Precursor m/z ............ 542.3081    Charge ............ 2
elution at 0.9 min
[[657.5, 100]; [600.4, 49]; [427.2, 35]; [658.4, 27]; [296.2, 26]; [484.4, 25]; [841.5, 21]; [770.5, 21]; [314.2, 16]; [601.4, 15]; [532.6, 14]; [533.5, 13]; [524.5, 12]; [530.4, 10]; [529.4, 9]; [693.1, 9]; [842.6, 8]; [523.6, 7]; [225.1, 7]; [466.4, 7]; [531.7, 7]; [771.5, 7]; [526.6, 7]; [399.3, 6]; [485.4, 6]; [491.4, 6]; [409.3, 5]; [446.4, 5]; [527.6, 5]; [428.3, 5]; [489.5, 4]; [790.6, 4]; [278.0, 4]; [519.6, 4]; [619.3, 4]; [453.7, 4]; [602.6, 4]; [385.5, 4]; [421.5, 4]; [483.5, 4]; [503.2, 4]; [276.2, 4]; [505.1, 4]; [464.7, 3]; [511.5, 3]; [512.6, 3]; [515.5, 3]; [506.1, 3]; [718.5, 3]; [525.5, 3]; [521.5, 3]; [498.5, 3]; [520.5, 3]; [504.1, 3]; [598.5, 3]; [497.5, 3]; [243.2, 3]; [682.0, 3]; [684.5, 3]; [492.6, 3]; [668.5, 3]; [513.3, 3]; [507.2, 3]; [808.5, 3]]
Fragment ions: 276.2 y2, 446.4 y4, 600.4 y6, 657.5 y7, 770.5 y8, 841.5 y9, 243.2 b2, 314.2 b3, 427.2 b4, 484.4 b5, 808.5 b9, 225.1 b2-H2O, 296.2 b3-H2O, 409.3 b4-H2O, 466.4 b5-H2O, 399.3 a4, 601.4 y6 M+1, 658.4 y7 M+1, 771.5 y8 M+1, 842.6 y9 M+1
Assignment: [Acetyl]-ISALGPGGLTR 85% or something unlisted 15%
Chemical formula: C47H82N14O15 | Mass error: -6.2 ppm | Cleavages seen: 6 of 10 | Stretches of unproven order: I1-S2, P6-G7, G8-L9, T10-R11

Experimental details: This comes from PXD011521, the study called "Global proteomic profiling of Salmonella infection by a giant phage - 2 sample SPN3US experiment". Enzymatic digestion was performed using trypsin. Analysis was carried out on LTQ Orbitrap Velos. MS2 resolution: low (0.5 m/z tolerance).